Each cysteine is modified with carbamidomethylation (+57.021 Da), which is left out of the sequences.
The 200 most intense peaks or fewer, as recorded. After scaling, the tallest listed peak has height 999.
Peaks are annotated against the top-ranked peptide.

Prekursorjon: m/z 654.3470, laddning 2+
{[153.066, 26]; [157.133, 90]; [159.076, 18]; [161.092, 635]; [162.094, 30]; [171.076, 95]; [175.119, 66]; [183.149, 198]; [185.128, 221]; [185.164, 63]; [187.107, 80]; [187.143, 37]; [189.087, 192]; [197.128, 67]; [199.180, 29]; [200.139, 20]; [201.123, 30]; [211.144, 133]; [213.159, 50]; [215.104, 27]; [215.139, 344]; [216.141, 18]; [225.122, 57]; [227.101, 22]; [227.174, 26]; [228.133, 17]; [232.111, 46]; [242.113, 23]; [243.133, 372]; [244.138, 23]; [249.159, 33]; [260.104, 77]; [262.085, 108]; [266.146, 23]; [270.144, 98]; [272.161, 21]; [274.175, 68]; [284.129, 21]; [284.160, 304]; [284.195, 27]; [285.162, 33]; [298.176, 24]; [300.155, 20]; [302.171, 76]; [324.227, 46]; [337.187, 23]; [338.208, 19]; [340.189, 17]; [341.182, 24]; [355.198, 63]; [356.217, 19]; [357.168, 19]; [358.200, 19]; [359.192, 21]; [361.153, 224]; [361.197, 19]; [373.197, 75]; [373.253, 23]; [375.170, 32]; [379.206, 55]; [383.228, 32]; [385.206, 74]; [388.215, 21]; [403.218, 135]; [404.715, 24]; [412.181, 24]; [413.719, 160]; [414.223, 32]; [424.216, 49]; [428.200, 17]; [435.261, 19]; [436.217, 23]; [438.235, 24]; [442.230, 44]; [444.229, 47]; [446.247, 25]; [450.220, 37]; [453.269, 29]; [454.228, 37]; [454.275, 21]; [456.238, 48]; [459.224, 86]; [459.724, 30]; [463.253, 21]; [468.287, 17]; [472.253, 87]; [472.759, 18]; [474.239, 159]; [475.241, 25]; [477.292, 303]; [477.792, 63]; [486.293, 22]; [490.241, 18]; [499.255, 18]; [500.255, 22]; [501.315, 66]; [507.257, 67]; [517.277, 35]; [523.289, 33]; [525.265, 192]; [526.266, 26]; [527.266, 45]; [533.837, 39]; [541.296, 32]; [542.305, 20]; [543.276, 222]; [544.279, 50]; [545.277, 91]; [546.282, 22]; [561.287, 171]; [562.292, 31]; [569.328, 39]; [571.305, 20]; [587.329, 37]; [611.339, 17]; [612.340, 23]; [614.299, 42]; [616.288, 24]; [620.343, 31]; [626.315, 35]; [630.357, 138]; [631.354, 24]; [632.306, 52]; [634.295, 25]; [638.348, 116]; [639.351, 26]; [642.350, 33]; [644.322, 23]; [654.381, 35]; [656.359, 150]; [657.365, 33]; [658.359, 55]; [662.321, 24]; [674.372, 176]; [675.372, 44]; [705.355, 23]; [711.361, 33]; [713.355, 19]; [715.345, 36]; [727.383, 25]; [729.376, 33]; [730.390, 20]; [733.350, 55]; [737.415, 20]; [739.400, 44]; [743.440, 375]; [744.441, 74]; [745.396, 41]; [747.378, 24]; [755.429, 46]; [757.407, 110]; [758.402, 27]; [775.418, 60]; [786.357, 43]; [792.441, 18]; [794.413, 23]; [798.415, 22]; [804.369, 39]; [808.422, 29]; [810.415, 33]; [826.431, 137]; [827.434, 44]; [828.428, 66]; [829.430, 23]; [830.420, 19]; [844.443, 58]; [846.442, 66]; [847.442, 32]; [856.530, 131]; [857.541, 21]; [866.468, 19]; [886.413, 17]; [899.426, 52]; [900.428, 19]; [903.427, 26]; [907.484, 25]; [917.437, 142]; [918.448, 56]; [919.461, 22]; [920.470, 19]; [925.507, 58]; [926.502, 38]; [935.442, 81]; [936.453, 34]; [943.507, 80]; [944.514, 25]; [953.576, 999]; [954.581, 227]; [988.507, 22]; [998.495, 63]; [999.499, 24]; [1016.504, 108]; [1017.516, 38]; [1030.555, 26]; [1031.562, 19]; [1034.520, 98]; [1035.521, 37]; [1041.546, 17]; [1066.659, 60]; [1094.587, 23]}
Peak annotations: y2 +AA = 161.092, y3 +L = 274.175, b2 +ST = 189.087, b3 +L = 302.171, b4 +T = 403.218, b6 +SA = 561.287, b7 +I = 674.372, b8 +T = 775.418, b9 +C = 935.442, b10 +V = 1034.520, y10-18 = 988.507, b2-18 = 171.076, b3-18 = 284.160, b4-18 = 385.206, b6-18 = 543.276, b7-18 = 656.359, b8-18 = 757.407, b9-18 = 917.437, b10-18 = 1016.504, int SAI = 272.161, int VLA = 284.195, int TCV = 361.153, int ITC = 375.170, int CVLA = 444.229, int ITCV = 474.239, y2 M+1 = 162.094, b3-18 M+1 = 285.162, int ITCV M+1 = 475.241, b6-18 M+1 = 544.279, b6 M+1 = 562.292, b7-18 M+1 = 657.365, b7 M+1 = 675.372, b9-18 M+1 = 918.448, b9 M+1 = 936.453, b10-18 M+1 = 1017.516, b10 M+1 = 1035.521
Peptide: STLTSAITCVLAA
Posterior probability: 0.99
Could also be: none in contention
Modifications: only the fixed ones; Calculated mass: 1306.6803 Da; Matched intensity: 29%; From protein: Elongation factor Tu (tufA, O66429); Residues: 26-38; Taxon: Aquifex aeolicus

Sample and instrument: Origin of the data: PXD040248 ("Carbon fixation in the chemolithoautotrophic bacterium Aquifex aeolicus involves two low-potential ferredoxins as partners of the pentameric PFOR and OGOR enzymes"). The analysed material came from Aquifex aeolicus. Conditions of this sample: strain: VF5; material: cells; medium: SME mineral medium with thiosulfate under H2/CO2; time: late exponential phase; extract: total protein extract (5% SDS), S-Trap digestion. Digestion: trypsin. MS instrument: Q Exactive | fragmentation: HCD.